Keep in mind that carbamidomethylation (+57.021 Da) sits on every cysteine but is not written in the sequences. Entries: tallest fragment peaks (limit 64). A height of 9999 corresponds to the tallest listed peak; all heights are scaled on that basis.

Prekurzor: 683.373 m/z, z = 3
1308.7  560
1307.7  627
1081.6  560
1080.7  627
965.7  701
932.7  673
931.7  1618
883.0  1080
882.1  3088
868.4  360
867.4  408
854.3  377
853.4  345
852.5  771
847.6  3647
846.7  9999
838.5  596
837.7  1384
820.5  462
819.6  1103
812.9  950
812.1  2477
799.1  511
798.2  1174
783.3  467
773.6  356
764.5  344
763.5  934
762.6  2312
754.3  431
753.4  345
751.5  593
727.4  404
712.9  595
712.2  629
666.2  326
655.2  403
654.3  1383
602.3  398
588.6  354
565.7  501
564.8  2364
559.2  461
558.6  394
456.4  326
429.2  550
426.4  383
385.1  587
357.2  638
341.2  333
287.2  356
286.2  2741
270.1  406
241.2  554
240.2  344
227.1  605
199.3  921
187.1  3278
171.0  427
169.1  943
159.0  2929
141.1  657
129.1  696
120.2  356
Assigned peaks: {"120.2": "imm. F", "129.1": "y1-H2O", "159.0": "a2", "169.1": "b2-H2O", "187.1": "b2", "286.2": "b3", "357.2": "b4", "564.8": "y16+++", "654.3": "y12++", "751.5": "y6", "753.4": "y14-H2O++", "762.6": "y14++", "798.2": "y15++", "837.7": "y16-H2O++", "846.7": "y16++", "852.5": "y7", "853.4": "y7 iso1", "882.1": "y17++", "931.7": "y18++", "965.7": "y8", "1080.7": "y9", "1307.7": "y12", "1308.7": "y12 iso1"}
ID: SVVAPATDGGLN(deam)LTSTFLRK
Match confidence: 0.95
PTMs: deamidation on N12; Calculated monoisotopic mass: 2047.0950 Da; Bonds covered: 10 of 19; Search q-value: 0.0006; Taxon: Homo sapiens; Order not shown by the fragments: S1-V2, T7-D8, G9-L11, S15-K20

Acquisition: This one is from Homo sapiens. Experimental condition: material: cerebrospinal fluid; clinical group: non-pregnant. Proteins were digested with trypsin. Fragmentation: HCD; instrument: Orbitrap Fusion Lumos. Low-resolution MS/MS; allow 0.5 m/z on fragment masses.